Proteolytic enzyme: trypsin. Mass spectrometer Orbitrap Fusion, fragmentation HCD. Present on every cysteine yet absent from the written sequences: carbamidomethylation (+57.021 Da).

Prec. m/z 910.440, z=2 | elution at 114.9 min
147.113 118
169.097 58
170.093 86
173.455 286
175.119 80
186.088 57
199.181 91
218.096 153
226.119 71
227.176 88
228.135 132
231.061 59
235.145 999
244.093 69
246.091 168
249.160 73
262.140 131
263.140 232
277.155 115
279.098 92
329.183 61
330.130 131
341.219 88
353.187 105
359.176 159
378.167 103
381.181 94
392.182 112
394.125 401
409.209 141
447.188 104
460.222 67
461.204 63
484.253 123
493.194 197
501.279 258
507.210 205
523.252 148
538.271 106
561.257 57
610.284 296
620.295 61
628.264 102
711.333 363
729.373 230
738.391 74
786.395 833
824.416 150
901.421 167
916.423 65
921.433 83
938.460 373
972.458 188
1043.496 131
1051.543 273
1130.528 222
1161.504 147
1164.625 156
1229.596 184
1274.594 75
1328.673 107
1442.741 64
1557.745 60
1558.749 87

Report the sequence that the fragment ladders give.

A neutral mass of 1818.865 Da follows from the precursor at m/z 910.440 with charge 2+.

The y series goes from the C-terminus, and its starting value is water plus a proton (19.018):
y1 147.113: +128.095 = K
y2 262.140: +115.027 = D
y3 409.209: +147.069 = F
y4 523.252: +114.043 = N
y5 610.284: +87.032 = S
y6 711.333: +101.049 = T
y7 824.416: +113.083 = L/I
y8 938.460: +114.044 = N
y9 1051.543: +113.083 = L/I
y10 1164.625: +113.082 = L/I
y(n) 1557.745: +393.120 = a gap of unknown composition
Going from the last y ion to the whole peptide (MH+): 262.13 = a gap (could be V + Y, in either order)

With a proton (1.007) as the starting point, the b ladder from the N-terminus reads:
b2 263.140: +262.133 = a gap (could be V + Y, in either order)
b3 378.167: +115.027 = D
b4 493.194: +115.027 = D
b(n) 1558.749: +1065.555 = a gap of unknown composition
MH+ less water exceeds the last b ion by 243.11, corresponding to a gap (could be D + K, or G + W, or R + S, in either order)

Across the two ladders, b 493.194 to the complement of y 1164.625: 163.06 = Y

That gives {262.133}DDYLLNLTSNFDK; these steps do not settle the rest. L is written for L/I.

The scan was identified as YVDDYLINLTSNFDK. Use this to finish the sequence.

YV accounts for the 262.133 gap (calc. 262.132).
The whole peptide comes to 1818.868 Da, against 1818.865 measured.

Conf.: 0.99
Labelled peaks: 147.11 = y1; 262.14 = y2; 409.21 = y3; 523.25 = y4; 610.28 = y5; 711.33 = y6; 824.42 = y7; 938.46 = y8; 1051.54 = y9; 1164.63 = y10; 1557.75 = y13; 263.14 = b2; 378.17 = b3; 493.19 = b4; 1558.75 = b13; 392.18 = y3-17; 921.43 = y8-17; 235.15 = a2; 199.18 = int(LI-28); 227.18 = int(LI); 228.14 = int(IN); 231.06 = int(DD); 249.16 = int(YL-28); 277.16 = int(YL); 279.10 = int(DY); 329.18 = int(NLT); 330.13 = int(VDD); 341.22 = int(LIN); 394.13 = int(DDY); 507.21 = int(DDYL)